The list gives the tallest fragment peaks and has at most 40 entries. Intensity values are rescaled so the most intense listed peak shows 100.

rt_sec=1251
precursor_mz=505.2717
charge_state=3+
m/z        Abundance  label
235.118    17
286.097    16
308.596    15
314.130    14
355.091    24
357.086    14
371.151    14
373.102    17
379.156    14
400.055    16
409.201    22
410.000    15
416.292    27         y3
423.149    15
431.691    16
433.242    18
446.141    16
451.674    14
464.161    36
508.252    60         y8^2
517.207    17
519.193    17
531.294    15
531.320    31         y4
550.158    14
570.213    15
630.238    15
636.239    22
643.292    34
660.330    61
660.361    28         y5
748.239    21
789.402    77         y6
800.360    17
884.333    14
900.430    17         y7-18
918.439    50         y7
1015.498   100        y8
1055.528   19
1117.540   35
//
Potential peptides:
1. IK(carb)LTPEEEDRLK (moderate, 80%)
2. (carb)-IKLTPEEEDRLK (very low, 10%)
Same sequence; the site is what is uncertain.

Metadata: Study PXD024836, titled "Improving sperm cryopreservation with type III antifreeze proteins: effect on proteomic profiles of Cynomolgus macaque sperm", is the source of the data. Protein digestion was performed with trypsin. Instrument used: timsTOF Pro.